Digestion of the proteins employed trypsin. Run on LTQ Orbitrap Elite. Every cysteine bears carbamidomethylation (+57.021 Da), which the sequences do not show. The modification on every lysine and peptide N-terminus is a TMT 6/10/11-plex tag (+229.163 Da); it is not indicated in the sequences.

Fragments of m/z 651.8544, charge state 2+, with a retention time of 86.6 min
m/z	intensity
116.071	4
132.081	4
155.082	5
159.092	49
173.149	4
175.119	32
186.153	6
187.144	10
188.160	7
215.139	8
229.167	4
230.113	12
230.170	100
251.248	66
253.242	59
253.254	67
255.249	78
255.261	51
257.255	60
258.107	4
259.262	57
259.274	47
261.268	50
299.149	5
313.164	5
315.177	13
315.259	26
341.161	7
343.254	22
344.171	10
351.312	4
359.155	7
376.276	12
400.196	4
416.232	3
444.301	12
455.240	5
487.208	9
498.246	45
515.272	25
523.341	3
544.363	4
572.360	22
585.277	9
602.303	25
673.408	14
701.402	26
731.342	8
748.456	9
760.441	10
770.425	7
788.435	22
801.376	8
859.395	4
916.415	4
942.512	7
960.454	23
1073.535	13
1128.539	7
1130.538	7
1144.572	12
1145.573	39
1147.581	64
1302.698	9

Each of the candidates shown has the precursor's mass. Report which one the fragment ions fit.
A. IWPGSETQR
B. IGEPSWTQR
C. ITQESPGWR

C (ITQESPGWR).

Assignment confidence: near certain
Assigned peaks: 230.170 is cleaved tag; 159.092 is immonium W; 498.246 is y4-NH3; 175.119 is y1; 701.402 is b4; 315.259 is a1; 515.272 is y4; 602.303 is y5; 960.454 is y8; 343.254 is b1; 572.360 is b3; 788.435 is b5; 673.408 is a4; 444.301 is b2; 344.171 is y2-NH3; 760.441 is a5; 585.277 is y5-NH3; 1302.698 is p; 731.342 is y6; 942.512 is b7; 770.425 is b5-H2O; 359.155 is internal TQE; 341.161 is internal PGW; 544.363 is a3